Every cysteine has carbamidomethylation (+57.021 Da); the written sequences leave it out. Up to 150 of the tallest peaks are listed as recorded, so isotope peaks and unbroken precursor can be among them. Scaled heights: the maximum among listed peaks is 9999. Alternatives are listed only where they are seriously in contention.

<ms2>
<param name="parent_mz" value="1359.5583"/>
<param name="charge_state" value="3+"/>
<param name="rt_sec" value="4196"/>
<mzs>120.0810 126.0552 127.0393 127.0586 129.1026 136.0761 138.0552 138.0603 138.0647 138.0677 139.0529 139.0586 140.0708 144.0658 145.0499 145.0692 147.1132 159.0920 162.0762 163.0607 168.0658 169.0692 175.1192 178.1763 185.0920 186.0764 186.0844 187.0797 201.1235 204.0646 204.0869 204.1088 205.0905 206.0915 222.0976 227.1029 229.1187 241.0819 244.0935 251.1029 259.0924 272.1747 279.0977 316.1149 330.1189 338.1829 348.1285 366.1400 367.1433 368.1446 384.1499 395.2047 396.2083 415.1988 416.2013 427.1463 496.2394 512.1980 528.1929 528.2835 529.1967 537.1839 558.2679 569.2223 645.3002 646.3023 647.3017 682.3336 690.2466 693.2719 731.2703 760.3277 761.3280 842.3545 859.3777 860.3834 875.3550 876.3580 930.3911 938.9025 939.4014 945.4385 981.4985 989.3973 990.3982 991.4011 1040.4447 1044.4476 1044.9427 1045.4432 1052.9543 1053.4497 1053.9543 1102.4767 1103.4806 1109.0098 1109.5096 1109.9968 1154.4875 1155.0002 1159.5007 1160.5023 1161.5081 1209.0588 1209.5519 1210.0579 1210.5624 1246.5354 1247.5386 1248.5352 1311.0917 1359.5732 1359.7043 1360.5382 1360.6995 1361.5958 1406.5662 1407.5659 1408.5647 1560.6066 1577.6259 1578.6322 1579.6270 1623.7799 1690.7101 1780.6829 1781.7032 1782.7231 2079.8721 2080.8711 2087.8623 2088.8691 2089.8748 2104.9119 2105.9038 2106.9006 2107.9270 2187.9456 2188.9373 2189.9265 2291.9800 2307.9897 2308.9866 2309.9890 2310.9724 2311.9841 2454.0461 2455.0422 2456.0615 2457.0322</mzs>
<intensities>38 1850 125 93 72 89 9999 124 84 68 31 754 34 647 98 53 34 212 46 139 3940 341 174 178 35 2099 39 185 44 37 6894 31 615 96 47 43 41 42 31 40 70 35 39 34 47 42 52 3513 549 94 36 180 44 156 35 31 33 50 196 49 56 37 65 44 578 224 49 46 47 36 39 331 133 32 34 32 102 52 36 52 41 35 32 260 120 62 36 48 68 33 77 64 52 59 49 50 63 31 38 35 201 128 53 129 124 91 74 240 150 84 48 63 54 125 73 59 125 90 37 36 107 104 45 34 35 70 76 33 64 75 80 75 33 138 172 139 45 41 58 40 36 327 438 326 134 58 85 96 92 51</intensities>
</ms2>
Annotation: 175.1192 (y1+ +R) | 395.2047 (y3+ +GY) | 645.3002 (y5+ +SY) | 760.3277 (y6+ +D) | 875.3550 (y7+ +D) | 989.3973 (y8+ +N) | 1159.5007 (y10+ +GL) | 1246.5354 (y11+ +S) | 1406.5662 (y12+ +C) | 1577.6259 (y14+ +GN) | 415.1988 (b3+ +LDW) | 138.0552 (oxonium HexNAc fragment) | 144.0658 (oxonium HexNAc fragment) | 168.0658 (oxonium HexNAc-2H2O) | 186.0764 (oxonium HexNAc-H2O) | 204.0869 (oxonium HexNAc) | 366.1400 (oxonium HexHexNAc) | 528.1929 (oxonium Hex2HexNAc) | 2104.9119 (Y0+) | 2307.9897 (Y1+) | 251.1029 (SY internal) | 159.0920 (immonium W) | 145.0692 (oxonium HexNAc fragment iso1) | 169.0692 (oxonium HexNAc-2H2O iso1) | 187.0797 (oxonium HexNAc-H2O iso1) | 205.0905 (oxonium HexNAc iso1) | 206.0915 (oxonium HexNAc iso2) | 367.1433 (oxonium HexHexNAc iso1) | 368.1446 (oxonium HexHexNAc iso2) | 396.2083 (y3+ iso1) | 416.2013 (b3+ iso1) | 529.1967 (oxonium Hex2HexNAc iso1) | 646.3023 (y5+ iso1) | 647.3017 (y5+ iso2) | 761.3280 (y6+ iso1) | 876.3580 (y7+ iso1) | 990.3982 (y8+ iso1) | 991.4011 (y8+ iso2) | 1160.5023 (y10+ iso1) | 1161.5081 (y10+ iso2) | 1247.5386 (y11+ iso1) | 1248.5352 (y11+ iso2) | 1407.5659 (y12+ iso1) | 1408.5647 (y12+ iso2) | 1578.6322 (y14+ iso1) | 1579.6270 (y14+ iso2) | 2105.9038 (Y0+ iso1) | 2106.9006 (Y0+ iso2) | 2308.9866 (Y1+ iso1) | 2309.9890 (Y1+ iso2)
Sequences that fit:
  LDWLGNCSGLNDDSYGYR plus an N-glycan near 1972 Da; its composition is open (probable)
Neutral mass: 4075.653 Da

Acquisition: Experimental condition: organism: Mus musculus; material: brain; treatment: sialidase. Cleavage enzyme: trypsin. Instrument: Orbitrap Fusion Lumos, HCD.